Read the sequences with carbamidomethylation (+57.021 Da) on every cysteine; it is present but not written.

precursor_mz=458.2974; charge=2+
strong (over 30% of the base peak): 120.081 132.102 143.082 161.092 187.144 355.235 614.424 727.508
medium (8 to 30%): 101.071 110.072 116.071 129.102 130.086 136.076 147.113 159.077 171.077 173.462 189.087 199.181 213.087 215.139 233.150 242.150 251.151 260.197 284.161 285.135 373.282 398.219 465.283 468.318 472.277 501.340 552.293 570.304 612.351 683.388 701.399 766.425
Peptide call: STLAGILLK (0.35) / STLLQLLK (0.25) / STLLQIIK (0.25)
Neutral mass: 914.580 Da
Fragment ions (top candidate):
727.508,y7
614.424,y6
161.092,a2
355.235,internal-LAGI
260.197,y2
147.113,y1
189.087,b2
284.161,b3-H2O
129.102,y1-H2O
373.282,y3
242.150,internal-LAG
130.086,y1-NH3
171.077,b2-H2O

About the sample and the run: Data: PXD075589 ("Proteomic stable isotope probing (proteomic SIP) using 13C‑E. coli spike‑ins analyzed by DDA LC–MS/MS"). Conditions of this sample: organism: mouse gut microbiome with Escherichia coli spike-in; material: feces peptides spiked with E. coli peptides; treatment: 13C-labeled E. coli peptide spike-in; dose: 2 atom% 13C. The enzyme used for digestion was trypsin. MS/MS on Orbitrap Fusion, fragmentation by HCD.